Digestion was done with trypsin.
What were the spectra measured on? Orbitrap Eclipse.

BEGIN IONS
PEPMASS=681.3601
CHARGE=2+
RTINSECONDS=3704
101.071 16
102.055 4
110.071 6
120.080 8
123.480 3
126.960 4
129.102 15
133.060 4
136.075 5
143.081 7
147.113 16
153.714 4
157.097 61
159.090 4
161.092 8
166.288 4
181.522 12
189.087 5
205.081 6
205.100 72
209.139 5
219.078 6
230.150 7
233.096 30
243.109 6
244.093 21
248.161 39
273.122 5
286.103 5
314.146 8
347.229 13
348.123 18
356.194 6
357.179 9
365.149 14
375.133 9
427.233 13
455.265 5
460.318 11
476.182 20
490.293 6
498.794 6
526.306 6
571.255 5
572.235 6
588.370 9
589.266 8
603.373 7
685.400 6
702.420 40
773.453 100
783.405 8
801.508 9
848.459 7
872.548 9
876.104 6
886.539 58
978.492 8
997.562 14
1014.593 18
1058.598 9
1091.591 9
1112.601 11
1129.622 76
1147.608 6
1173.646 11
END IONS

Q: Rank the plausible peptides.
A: {"TMDQLANQLVTK": "firm"}

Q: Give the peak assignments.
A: 101.071 is Imm-Q | 129.102 is y1-H2O | 147.113 is y1 | 205.100 is a2 | 230.150 is y2-H2O | 233.096 is b2 | 243.109 is int NQ | 244.093 is int DQ | 248.161 is y2 | 314.146 is int ANQ | 347.229 is y3 | 348.123 is b3 | 356.194 is int NQL | 357.179 is int DQL | 375.133 is int MDQ | 427.233 is int QLAN | 455.265 is int NQLV | 460.318 is y4 | 476.182 is b4 | 498.794 is y9-H2O²⁺ | 571.255 is b5-H2O | 572.235 is b5-NH3 | 588.370 is y5 | 589.266 is b5 | 702.420 is y6 | 773.453 is y7 | 886.539 is y8 | 997.562 is y9-NH3 | 1014.593 is y9 | 1112.601 is y10-NH3 | 1129.622 is y10

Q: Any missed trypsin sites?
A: None.

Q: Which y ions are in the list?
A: y1, y2, y3, y4, y5, y6, y7, y8, y9 and y10.